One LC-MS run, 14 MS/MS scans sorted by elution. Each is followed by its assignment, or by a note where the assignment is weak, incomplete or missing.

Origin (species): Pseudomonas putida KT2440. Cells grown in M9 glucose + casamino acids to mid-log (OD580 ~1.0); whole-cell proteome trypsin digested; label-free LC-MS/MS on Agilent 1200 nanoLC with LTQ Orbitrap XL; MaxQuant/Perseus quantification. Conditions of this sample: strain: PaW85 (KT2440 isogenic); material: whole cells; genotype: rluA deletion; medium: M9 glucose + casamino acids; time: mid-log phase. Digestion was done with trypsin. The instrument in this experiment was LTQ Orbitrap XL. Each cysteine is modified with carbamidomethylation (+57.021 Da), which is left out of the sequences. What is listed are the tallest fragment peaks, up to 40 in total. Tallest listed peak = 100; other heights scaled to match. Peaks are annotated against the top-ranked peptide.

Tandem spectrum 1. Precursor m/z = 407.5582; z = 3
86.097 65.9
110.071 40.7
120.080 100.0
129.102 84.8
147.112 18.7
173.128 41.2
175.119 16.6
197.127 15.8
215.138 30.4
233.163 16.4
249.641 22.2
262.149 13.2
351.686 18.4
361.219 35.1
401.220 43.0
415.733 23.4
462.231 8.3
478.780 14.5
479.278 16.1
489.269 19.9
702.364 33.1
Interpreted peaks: y1+ = 175.119 | y2+ = 262.149 | y3+ = 361.219 | y4++ = 249.641 | y6+ = 702.364 | y6++ = 351.686 | y7++ = 415.733 | y8++ = 489.269 | a2+ = 215.138 | p-H2O+++ = 401.220 | Imm-L/I = 86.097 | Imm-H = 110.071 | Imm-F = 120.080
Top hit: ELFKGFHVSR selected as M+1 (prob. 0.99)
Calculated mass: 1218.6509 Da
Protein: Chromosome partitioning protein (PP_0694, Q88Q04)
Observed mass: 1219.653 Da (M+1 peak)

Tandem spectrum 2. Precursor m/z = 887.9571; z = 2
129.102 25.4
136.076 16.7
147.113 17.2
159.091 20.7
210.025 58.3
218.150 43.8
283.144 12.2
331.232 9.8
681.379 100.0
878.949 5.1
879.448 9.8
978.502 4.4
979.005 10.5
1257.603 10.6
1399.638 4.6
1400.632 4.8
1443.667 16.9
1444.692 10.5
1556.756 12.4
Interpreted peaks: y1+ = 147.113 | y2+ = 218.150 | y3+ = 331.232 | b11+ = 1257.603 | b12+ = 1443.667 | b13+ = 1556.756 | y1-H2O+ = 129.102 | p-NH3++ = 878.949 | Imm-W = 159.091 | p-NH3++ isotope = 879.448
Top hit: MLQNIRDNSQGWIAK selected as M+1 (prob. 0.90)
Calculated mass: 1772.8992 Da
Protein: Periplasmic chaperone PpiD (PP_2304, Q88KI6)
Observed mass: 1773.900 Da (M+1 peak)

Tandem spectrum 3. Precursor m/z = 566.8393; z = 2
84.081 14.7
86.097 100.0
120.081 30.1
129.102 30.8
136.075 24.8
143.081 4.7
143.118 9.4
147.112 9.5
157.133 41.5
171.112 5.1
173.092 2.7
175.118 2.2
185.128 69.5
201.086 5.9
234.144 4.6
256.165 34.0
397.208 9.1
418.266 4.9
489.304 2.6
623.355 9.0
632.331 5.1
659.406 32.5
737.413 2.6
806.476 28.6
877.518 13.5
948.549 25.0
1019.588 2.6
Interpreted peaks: y1+ = 147.112 | y4+ = 418.266 | y5+ = 489.304 | y7+ = 659.406 | y8+ = 806.476 | y9+ = 877.518 | y10+ = 948.549 | y11+ = 1019.588 | b2+ = 185.128 | b3+ = 256.165 | y1-H2O+ = 129.102 | a2+ = 157.133 | int AA = 143.081 | int GL-CO = 143.118 | int GL = 171.112 | Imm-K-NH3 = 84.081 | Imm-L/I = 86.097 | Imm-F = 120.081
Top hit: LAAAFGLASLAK (prob. 0.99)
Calculated mass: 1131.6652 Da
Protein: Isoleucine--tRNA ligase (ileS, Q88Q92)
Observed mass: 1131.664 Da

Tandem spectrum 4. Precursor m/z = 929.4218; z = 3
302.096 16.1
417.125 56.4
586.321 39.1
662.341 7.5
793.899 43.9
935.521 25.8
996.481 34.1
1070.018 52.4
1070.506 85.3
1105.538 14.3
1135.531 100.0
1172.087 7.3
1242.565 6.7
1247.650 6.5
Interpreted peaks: y10+ = 1247.650 | y16++ = 996.481 | y17++ = 1070.018 | y18++ = 1135.531 | y20++ = 1242.565 | b3+ = 302.096 | b4+ = 417.125
Top hit: DGEDVMFDETYVHWVKNETDVTR selected as M+1 (prob. 0.90)
Calculated mass: 2784.2337 Da
Protein: Aspartyl/asparaginy/proline hydroxylase domain-containing protein (PP_4570, Q88E96)
Observed mass: 2785.244 Da (M+1 peak)

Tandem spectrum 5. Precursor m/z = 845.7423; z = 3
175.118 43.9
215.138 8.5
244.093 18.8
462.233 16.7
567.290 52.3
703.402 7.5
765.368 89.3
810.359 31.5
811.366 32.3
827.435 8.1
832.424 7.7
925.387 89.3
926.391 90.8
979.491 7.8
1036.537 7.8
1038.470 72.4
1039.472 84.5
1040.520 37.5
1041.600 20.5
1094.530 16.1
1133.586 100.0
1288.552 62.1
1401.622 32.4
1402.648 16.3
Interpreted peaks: y7+ = 703.402 | y8+ = 832.424 | y9+ = 979.491 | y10+ = 1036.537 | y11+ = 1133.586 | y11++ = 567.290 | b10+ = 1288.552 | b11+ = 1401.622 | int DAG = 244.093
Top hit: YETMDRLSYELPGFEVTDAGLK selected as M+1 (prob. 0.90)
Calculated mass: 2533.2047 Da
Protein: Lipoprotein (PP_5449, A0A140FVZ9)
Observed mass: 2534.205 Da (M+1 peak)

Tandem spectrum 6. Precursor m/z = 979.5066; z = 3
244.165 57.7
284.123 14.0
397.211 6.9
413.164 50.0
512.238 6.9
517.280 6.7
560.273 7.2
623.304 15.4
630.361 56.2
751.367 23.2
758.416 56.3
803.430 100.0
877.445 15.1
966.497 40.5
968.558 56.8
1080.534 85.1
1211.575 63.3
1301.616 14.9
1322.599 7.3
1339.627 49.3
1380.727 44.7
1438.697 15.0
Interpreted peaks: y2+ = 244.165 | y7+ = 803.430 | y8+ = 966.497 | y9+ = 1080.534 | y10+ = 1211.575 | y11+ = 1339.627 | y12+ = 1438.697 | b5+ = 517.280 | b6+ = 630.361 | b7+ = 758.416 | b9+ = 968.558 | y11-NH3+ = 1322.599 | int PVEA = 397.211 | int PVEAY = 560.273
Top hit: FGLQAIQPLP[+15.9949]DAEVVQMNYPVEAYPK selected as M+3 (prob. 0.75); else FGLQAIQP[+15.9949]LPDAEVVQMNYPVEAYPK selected as M+3 (prob. 0.10); else FGLQAIQPLPDAEVVQM[+15.9949]NYPVEAYPK selected as M+3 (prob. 0.05)
Localization is not certain.
Protein: DUF2797 domain-containing protein (PP_2016, Q88LB9)
Observed mass: 2935.498 Da (M+3 peak)

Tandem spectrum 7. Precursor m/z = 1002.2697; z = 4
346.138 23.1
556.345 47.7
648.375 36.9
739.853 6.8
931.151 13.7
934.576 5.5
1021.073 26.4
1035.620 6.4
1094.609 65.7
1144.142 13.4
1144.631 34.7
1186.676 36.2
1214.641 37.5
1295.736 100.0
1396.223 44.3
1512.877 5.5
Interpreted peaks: y5+ = 556.345 | y10+ = 1186.676 | y14+ = 1512.877 | y19++ = 1021.073 | y20++ = 1094.609 | y21++ = 1144.142 | b3-H2O+ = 346.138
Top hit: FSEPDVDDKGNITEGLVFSNEVVGGVIPKEYIPAIQK selected as M+2 (prob. 0.55)
Observed mass: 4005.050 Da (M+2 peak)

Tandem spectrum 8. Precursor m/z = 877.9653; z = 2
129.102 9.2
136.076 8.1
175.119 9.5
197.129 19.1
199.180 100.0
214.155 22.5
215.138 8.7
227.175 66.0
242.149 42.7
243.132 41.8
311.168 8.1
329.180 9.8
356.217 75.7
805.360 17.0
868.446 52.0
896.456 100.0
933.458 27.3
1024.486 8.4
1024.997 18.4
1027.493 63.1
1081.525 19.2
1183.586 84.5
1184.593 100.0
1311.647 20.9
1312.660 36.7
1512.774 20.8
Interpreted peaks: y1+ = 175.119 | y8+ = 896.456 | y9+ = 1027.493 | y11+ = 1183.586 | y12+ = 1311.647 | b2+ = 242.149 | b3+ = 329.180 | b3-H2O+ = 311.168 | a2+ = 214.155 | p-NH3++ = 868.446 | Imm-Y = 136.076 | y11+ isotope = 1184.593 | y12+ isotope = 1312.660
Top hit: QLSLQGVMPLFGYGSR selected as M+2 (prob. 0.90)
Calculated mass: 1751.9029 Da
Protein: DnaK protein (PP_4849, Q88DH6)
Observed mass: 1753.916 Da (M+2 peak)

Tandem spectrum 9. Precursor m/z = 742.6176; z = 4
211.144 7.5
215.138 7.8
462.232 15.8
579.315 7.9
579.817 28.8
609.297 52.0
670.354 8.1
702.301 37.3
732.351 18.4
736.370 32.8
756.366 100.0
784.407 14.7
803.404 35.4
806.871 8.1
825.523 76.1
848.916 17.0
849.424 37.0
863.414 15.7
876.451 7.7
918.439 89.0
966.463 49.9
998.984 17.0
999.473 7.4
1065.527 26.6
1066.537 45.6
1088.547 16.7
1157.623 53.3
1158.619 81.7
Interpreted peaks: y6+ = 732.351 | y7+ = 918.439 | y9+ = 1088.547 | b2+ = 215.138
Top hit: LTGYSTDEVIGHTVYEIGIWADDKQR selected as M+1 (prob. 0.60)
Observed mass: 2966.441 Da (M+1 peak)

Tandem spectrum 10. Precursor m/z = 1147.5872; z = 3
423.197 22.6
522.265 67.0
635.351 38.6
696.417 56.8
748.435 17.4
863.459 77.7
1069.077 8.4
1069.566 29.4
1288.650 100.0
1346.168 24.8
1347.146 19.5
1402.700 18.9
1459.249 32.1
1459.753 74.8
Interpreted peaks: y25++ = 1288.650 | y26++ = 1346.168 | y27++ = 1402.700 | y28++ = 1459.249 | b4+ = 423.197 | b5+ = 522.265 | b6+ = 635.351 | b7+ = 748.435 | b8+ = 863.459 | y28++ isotope = 1459.753
Top hit: VADHVLLDPAAVMHSSMADLAHSVGISEPTIVR selected as M+2 (prob. 0.60)
Observed mass: 3439.740 Da (M+2 peak)

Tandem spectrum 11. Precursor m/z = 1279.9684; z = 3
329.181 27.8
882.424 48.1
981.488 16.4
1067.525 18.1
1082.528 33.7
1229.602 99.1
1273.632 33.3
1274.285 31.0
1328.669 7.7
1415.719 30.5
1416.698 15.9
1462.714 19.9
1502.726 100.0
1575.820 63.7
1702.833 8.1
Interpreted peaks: y8+ = 882.424 | y9+ = 981.488 | y10+ = 1082.528 | y11+ = 1229.602 | y12+ = 1328.669 | y13+ = 1415.719 | y14+ = 1502.726 | y16+ = 1702.833 | b3+ = 329.181 | b12+ = 1462.714 | b13+ = 1575.820 | b18++ = 1067.525 | p-NH3+++ = 1273.632
Top hit: TQVVVDQMREYLLKDEADTVSSVFTVNGFNFAGR selected as M+2 (prob. 0.90)
Calculated mass: 3834.8887 Da
Protein: Probable efflux pump membrane transporter TtgB (ttgB, Q88N31)
Observed mass: 3836.883 Da (M+2 peak)

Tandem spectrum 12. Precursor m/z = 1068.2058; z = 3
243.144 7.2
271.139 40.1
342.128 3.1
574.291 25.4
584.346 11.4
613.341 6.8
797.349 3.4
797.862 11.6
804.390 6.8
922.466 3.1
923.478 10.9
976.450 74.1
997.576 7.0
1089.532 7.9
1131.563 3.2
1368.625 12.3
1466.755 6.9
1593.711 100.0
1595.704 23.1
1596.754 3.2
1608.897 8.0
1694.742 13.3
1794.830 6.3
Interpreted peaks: no ion series assigned
Top hit: none found
Observed mass: 3201.596 Da

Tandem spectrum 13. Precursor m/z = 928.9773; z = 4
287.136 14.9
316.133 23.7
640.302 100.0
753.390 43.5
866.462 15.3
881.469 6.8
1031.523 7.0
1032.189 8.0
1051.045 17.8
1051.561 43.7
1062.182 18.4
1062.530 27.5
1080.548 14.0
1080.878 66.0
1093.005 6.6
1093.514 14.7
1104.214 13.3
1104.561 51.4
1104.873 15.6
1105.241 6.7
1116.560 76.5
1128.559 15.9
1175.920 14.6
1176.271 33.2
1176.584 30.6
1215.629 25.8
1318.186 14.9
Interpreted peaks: y6+ = 640.302 | y7+ = 753.390 | y8+ = 866.462 | y10+ = 1116.560 | y11+ = 1215.629 | y19++ = 1051.045 | y24++ = 1318.186 | y29+++ = 1031.523 | y30+++ = 1080.548 | y31+++ = 1104.214 | y34+++ = 1175.920 | int GSAA = 287.136 | y30+++ isotope = 1080.878
Top hit: ALGSAAFDGDGLATYAKPFVDKGELVSYLLGTYSGR selected as M+3 (prob. 0.90)
Calculated mass: 3708.8675 Da
Protein: Regulatory protease (pmbA, Q88PA8)
Observed mass: 3711.880 Da (M+3 peak)

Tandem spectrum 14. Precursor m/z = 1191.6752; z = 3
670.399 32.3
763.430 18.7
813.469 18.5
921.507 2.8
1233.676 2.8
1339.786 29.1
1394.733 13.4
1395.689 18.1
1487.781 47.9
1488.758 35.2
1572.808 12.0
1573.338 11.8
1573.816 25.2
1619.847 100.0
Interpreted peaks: y8+ = 921.507 | y12+ = 1233.676 | y16+ = 1619.847 | b14+ = 1339.786 | b14++ = 670.399 | b15++ = 763.430
Top hit: SGLQGGTVKTILLAWVLTLPASMGLAAGLFWLASK selected as M+2 (prob. 0.60)
Observed mass: 3572.004 Da (M+2 peak)